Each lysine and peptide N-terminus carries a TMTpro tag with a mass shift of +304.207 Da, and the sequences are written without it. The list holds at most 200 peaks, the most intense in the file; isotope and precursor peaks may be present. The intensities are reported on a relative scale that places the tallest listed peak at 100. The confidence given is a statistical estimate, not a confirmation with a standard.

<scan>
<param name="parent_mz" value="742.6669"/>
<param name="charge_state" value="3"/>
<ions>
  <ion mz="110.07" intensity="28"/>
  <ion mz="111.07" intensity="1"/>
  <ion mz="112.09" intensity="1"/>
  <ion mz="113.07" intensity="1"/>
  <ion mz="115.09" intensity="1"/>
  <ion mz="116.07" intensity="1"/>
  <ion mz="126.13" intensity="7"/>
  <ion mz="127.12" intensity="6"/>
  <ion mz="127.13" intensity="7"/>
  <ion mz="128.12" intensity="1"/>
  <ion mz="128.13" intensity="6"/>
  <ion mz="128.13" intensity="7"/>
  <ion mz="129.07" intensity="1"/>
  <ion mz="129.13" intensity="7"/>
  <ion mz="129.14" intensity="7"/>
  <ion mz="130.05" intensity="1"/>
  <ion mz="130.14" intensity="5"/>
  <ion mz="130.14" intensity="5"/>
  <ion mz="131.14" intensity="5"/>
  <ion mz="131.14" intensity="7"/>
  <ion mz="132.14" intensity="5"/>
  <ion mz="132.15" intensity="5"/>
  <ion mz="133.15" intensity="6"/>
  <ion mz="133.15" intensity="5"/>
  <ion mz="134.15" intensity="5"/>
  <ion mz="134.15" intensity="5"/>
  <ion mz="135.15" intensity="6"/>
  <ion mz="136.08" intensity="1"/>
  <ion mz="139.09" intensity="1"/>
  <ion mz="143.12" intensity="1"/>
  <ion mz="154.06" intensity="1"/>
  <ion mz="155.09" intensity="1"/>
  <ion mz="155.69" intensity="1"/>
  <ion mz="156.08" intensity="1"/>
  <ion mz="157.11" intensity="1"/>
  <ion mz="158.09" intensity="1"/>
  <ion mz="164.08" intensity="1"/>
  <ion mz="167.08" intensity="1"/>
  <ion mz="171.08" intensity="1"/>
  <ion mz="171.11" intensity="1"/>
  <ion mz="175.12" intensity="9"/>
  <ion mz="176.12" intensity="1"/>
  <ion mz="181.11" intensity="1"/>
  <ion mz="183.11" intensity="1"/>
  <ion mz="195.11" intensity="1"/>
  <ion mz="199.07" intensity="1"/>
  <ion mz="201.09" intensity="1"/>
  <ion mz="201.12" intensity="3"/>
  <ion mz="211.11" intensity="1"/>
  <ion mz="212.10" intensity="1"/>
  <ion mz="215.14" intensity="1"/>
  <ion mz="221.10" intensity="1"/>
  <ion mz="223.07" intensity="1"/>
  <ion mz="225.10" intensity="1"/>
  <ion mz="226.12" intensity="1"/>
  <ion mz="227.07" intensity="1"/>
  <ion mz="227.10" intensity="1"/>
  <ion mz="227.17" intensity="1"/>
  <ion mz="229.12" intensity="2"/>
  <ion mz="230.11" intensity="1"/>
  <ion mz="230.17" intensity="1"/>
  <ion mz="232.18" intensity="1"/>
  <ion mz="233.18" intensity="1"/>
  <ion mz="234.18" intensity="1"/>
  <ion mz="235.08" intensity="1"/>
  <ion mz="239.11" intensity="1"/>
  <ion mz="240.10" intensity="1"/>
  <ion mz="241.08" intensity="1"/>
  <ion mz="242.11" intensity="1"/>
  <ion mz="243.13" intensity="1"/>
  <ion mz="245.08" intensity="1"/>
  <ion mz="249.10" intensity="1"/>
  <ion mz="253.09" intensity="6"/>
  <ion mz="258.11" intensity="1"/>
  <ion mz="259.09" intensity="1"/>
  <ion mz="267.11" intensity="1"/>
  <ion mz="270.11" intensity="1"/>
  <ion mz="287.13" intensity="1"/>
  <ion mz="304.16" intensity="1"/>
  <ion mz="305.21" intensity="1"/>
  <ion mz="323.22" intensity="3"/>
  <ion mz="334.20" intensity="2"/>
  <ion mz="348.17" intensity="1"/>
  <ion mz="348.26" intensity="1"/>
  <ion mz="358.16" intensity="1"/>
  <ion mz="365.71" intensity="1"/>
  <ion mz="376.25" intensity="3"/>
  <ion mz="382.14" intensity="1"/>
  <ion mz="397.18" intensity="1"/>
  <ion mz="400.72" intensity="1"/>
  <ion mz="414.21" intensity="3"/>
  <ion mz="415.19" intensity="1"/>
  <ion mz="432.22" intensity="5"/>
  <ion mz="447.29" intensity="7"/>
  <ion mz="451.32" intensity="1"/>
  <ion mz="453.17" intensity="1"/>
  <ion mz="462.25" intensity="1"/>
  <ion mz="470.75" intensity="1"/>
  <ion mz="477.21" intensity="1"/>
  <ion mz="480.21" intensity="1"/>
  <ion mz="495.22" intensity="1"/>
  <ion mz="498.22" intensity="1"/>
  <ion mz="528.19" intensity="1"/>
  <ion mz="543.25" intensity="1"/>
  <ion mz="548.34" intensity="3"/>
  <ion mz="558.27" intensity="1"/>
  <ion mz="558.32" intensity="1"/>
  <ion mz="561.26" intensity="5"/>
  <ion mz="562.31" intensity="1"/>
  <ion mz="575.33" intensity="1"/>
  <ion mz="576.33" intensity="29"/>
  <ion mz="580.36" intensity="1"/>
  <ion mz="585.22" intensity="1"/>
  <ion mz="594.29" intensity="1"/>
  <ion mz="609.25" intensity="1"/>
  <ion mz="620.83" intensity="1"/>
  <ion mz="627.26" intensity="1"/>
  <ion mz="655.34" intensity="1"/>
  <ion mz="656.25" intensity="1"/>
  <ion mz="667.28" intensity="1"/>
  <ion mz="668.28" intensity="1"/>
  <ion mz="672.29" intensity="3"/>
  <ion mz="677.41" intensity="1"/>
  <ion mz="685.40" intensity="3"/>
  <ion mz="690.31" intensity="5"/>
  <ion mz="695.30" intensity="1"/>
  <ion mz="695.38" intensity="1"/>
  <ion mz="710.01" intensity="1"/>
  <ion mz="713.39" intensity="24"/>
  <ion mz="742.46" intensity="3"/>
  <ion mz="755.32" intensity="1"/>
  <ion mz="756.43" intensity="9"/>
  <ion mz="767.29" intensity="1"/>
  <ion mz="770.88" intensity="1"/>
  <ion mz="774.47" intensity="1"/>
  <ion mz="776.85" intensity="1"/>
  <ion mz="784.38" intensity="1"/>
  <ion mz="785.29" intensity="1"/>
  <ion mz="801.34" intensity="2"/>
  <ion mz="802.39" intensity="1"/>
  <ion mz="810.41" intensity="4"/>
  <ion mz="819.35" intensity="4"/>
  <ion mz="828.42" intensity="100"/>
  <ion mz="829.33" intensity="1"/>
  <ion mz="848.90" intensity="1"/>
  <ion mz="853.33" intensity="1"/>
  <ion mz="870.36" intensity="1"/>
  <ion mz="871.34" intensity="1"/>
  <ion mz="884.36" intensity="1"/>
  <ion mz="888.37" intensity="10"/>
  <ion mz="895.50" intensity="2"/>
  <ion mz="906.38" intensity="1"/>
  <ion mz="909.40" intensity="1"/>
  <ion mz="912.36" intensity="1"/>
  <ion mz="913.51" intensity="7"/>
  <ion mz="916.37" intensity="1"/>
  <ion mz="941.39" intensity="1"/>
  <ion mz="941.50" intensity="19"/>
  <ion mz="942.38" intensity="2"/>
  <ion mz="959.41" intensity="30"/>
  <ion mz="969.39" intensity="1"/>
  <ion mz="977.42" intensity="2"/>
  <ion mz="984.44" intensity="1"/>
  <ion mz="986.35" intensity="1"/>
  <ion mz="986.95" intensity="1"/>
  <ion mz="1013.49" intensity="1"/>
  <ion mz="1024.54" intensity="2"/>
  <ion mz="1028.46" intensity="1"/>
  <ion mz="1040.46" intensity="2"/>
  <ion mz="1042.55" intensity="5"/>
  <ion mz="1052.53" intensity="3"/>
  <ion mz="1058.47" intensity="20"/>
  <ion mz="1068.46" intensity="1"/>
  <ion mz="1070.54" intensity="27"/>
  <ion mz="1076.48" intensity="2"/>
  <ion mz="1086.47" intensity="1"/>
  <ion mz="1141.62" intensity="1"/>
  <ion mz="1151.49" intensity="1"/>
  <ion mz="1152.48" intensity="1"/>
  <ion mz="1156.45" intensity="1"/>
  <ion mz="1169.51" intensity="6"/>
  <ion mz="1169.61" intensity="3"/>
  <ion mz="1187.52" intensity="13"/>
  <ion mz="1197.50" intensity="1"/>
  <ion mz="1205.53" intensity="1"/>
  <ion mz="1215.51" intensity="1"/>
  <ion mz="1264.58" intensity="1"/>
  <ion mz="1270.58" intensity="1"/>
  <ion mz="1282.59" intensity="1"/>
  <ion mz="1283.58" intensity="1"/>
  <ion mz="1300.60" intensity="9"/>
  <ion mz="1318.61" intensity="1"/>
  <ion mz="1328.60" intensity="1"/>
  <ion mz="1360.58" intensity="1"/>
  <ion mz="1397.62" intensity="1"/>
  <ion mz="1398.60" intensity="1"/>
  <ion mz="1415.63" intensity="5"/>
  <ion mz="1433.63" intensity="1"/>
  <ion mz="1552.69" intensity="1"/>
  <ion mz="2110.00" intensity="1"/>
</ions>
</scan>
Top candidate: AAEHDLEVAS(+79.97)EEEQER [firm, 99%]
Modifications: phosphorylation on S10 | Calculated monoisotopic mass: 2224.9810 Da | Precursor mass error: -1.0 ppm | Explained intensity: 87% | Bond coverage: 15 of 15 | Neutral mass: 2224.979 Da | Stretches of unproven order: none
Annotated peaks: y1 at 175.12, y2 at 304.16, y3 at 432.22, y4 at 561.26, y5 at 690.31, y6 at 819.35, y7 at 986.35, y9 at 1156.45, b1 at 376.25, b2 at 447.29, b3 at 576.33, b4 at 713.39, b5 at 828.42, b6 at 941.50, b7 at 1070.54, b8 at 1169.61, b9++ at 620.83, y1-H2O at 157.11, y1-NH3 at 158.09, y2-NH3 at 287.13, y3-H2O at 414.21, y3-NH3 at 415.19, y4-H2O at 543.25, y5-H2O at 672.29, y6-H2O at 801.34, y7-H3PO4 at 888.37, y8-H3PO4 at 959.41, y8-H3PO4++ at 480.21, y9-H3PO4 at 1058.47, y10-H3PO4 at 1187.52, y11-H3PO4 at 1300.60, y12-H3PO4 at 1415.63, y13-H3PO4 at 1552.69, y13-H3PO4++ at 776.85, b3-H2O at 558.32, b4-H2O at 695.38, b5-H2O at 810.41, b6-H2O++ at 462.25, b7-H2O at 1052.53, b10-H3PO4++ at 655.34, b12-H3PO4++ at 784.38, b13-H3PO4++ at 848.90, a1 at 348.26, a3 at 548.34, a4 at 685.40, a6 at 913.51, a7 at 1042.55, a8 at 1141.62, prec-H3PO4+++ at 710.01, int VA-CO at 143.12, int VA at 171.11, int AE at 201.09, int DL-CO at 201.12, int LE-CO at 215.14, int HD-CO at 225.10, int DL at 229.12, int EQ-CO at 230.11, int EH-CO at 239.11, int EQ-H2O at 240.10, int EE-H2O at 241.08, int LE at 243.13, int EH-H2O at 249.10, int HD at 253.09, int EQ at 258.11, int EE at 259.09, int EH at 267.11, int DLE at 358.16, int EHD at 382.14, int AEHD at 453.17, int EHDL at 495.22, immonium H at 110.07, immonium R-NH3 at 112.09, tag ion at 305.21, reporter at 126.13, reporter at 127.12, reporter at 127.13, reporter at 128.12, reporter at 128.13, reporter at 128.13, reporter at 129.13, reporter at 129.14, reporter at 130.14, reporter at 130.14, reporter at 131.14, reporter at 131.14, reporter at 132.14, reporter at 132.15, reporter at 133.15, reporter at 133.15, reporter at 134.15, reporter at 134.15, reporter at 135.15, immonium H isotope at 111.07, y1 isotope at 176.12

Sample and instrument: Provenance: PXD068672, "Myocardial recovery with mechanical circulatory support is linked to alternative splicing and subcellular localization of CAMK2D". The analysed material came from Homo sapiens. Sample conditions: material: left ventricular myocardium. The digesting enzyme was trypsin. Measured on Q Exactive HF-X. Note that fragments of known charge are reported as if singly charged.